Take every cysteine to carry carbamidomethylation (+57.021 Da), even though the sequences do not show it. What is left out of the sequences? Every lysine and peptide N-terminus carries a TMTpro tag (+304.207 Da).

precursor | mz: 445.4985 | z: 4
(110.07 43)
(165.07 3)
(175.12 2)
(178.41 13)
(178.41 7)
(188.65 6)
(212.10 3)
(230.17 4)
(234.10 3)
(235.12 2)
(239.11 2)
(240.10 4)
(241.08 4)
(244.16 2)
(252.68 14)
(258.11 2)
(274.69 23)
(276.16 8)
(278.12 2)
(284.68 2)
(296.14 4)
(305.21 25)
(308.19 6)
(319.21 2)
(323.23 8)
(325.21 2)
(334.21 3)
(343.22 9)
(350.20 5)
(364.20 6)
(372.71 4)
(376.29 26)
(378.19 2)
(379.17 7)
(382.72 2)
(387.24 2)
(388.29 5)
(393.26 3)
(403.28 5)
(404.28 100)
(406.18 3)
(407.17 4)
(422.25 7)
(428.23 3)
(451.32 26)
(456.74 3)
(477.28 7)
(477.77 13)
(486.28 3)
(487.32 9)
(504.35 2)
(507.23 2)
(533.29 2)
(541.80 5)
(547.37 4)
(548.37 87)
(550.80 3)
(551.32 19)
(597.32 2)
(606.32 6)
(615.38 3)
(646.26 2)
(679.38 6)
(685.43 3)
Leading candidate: VM[Oxidation]QEQGTHPK (confident, 99%)
Molecular formula: C64[13C]14H129N17[15N]4O23S
Intensity explained: 73%
Bond coverage: 8 of 9
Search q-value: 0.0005
Source protein: Myosin-9 (MYH9, P35579)
Taxon: Homo sapiens
Peak annotations: y1 (451.32) | y2 (548.37) | y2 2+ (274.69) | y3 (685.43) | y3 2+ (343.22) | y5 2+ (422.25) | y6 2+ (486.28) | y7 2+ (550.80) | b1 (404.28) | b2 (551.32) | b3 (679.38) | y6-H2O 2+ (477.28) | y6-NH3 2+ (477.77) | y7-H2O 2+ (541.80) | y8-NH3 2+ (606.32) | b2-CH4SO (487.32) | b3-CH4SO (615.38) | a1 (376.29) | int HP (235.12) | int TH (239.11) | int QE-H2O (240.10) | int QE (258.11) | int GTH-H2O (278.12) | int GTH (296.14) | Imm-H (110.07) | tag ion (305.21)

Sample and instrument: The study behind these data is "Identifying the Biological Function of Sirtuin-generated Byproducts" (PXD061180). In terms of species, the sample is from Homo sapiens. Sample conditions: strain: HCT116; material: cell lysate; extract: soluble fraction after 48-58 °C heat gradient; multiplexed treatments: water control, O-acetyl-ADP-ribose, ADP-ribose, nicotinamide, NAD, AMP (1 mM each). Enzymatic digestion was performed using trypsin. The spectra come from Orbitrap Fusion Lumos, and fragmentation was by HCD.